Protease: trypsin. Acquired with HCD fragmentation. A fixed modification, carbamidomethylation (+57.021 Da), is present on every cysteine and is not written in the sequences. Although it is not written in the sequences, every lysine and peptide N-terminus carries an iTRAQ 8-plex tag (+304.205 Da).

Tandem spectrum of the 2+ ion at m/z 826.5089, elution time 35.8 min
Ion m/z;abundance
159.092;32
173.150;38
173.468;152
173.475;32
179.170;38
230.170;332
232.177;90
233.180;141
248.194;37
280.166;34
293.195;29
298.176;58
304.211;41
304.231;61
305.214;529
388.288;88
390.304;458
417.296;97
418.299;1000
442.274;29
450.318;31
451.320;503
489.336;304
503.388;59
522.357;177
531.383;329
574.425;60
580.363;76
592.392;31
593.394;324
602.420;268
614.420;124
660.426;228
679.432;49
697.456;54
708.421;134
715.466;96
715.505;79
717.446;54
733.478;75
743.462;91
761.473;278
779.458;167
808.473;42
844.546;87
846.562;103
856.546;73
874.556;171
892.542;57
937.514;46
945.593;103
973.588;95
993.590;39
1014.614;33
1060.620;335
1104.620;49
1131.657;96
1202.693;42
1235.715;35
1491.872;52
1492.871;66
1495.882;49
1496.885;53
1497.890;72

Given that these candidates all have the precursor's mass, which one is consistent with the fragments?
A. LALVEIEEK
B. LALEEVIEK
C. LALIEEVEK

Answer: C
b and y ions matched in the spectrum: 5 for A, 5 for B and 11 for C.

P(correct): 99%
Peaks accounted for: 451.320 = y1, 580.363 = y2, 679.432 = y3, 808.473 = y4, 937.514 = y5, 418.299 = b1, 489.336 = b2, 602.420 = b3, 715.505 = b4, 844.546 = b5, 973.588 = b6, 390.304 = a1, 574.425 = a3, 945.593 = a6, 305.214 = cleaved tag